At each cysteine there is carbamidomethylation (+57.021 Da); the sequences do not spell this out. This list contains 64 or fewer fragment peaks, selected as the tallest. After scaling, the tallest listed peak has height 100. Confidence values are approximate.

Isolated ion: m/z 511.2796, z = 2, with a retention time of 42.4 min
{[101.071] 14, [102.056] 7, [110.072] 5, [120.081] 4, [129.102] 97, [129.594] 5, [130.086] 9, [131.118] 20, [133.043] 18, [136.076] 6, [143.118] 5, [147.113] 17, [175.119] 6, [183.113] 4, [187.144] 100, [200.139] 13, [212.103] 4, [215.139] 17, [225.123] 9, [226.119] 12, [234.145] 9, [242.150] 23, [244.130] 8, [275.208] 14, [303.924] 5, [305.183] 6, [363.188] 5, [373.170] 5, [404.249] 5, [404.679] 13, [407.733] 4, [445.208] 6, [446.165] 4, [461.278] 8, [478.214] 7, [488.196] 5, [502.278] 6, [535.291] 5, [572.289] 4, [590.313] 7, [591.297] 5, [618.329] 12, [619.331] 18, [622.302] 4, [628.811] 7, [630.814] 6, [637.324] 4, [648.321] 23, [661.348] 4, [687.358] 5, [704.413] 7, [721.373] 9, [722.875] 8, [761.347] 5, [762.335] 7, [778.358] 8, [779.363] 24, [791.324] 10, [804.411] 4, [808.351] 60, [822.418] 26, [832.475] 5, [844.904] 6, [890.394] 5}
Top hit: AKTWMVGTK
How sure: probable, 90%
Runners-up: n/a
Chemical formula: C46H76N12O12S; Calculated mass: 1020.5426 Da; Error: +2.0 ppm; Bond coverage: 6 of 8; From protein: EH domain-containing protein 2 (Ehd2, Q8BH64); Location: 472-480; Protein's organism: Mus musculus; Stretches of unproven order: A1-K2, G7-T8
Matched peaks: y1-H2O at 129.102, y1-NH3 at 130.086, y1 at 147.113, b2-NH3 at 183.113, b2 at 200.139, y3 at 305.183, y4 at 404.249, prec-H2O 2+ at 502.278, y5 at 535.291, y6 at 721.373, y7-H2O at 804.411, y7 at 822.418
Probably mixed in: TLCGLDESK (2+), giving b2 at 215.139, y2 at 234.145, y3 at 363.188, y4 at 478.214, y5 at 591.297, y6 at 648.321, y7 at 808.351

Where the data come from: Sample from Mus musculus. The sample: genotype: wild type; health: healthy. Digestion was done with trypsin. Mass spectrometer: Q Exactive HF-X. Fragmentation method: HCD.